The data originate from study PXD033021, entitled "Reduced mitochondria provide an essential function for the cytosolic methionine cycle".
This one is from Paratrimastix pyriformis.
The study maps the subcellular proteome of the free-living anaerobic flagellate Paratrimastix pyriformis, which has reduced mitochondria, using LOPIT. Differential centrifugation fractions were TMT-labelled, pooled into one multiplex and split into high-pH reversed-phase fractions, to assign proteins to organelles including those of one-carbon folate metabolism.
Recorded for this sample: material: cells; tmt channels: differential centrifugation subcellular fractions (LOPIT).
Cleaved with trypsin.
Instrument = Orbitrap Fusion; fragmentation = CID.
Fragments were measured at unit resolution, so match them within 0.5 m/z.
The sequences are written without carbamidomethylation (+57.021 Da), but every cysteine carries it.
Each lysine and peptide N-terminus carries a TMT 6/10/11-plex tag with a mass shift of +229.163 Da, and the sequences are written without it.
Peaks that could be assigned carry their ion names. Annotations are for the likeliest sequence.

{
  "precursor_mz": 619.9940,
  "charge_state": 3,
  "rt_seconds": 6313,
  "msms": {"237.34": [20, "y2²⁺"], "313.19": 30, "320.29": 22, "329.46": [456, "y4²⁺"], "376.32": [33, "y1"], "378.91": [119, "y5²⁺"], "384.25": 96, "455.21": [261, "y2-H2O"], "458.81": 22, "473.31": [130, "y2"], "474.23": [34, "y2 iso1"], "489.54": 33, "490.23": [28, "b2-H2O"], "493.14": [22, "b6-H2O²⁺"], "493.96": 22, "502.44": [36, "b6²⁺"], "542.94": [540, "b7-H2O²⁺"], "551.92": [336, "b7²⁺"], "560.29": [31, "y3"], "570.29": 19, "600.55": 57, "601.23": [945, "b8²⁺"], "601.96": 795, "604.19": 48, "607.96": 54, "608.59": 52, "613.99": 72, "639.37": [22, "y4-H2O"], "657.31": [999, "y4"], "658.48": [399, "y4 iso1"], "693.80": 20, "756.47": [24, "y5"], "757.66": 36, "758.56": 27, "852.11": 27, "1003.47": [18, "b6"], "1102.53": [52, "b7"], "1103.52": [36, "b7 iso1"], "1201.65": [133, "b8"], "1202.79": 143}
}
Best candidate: M[Oxidation]MCTFSVVPSPK - more likely than not, 75%; or MM[Oxidation]CTFSVVPSPK - less likely, 25%
The peaks do not settle the modification site.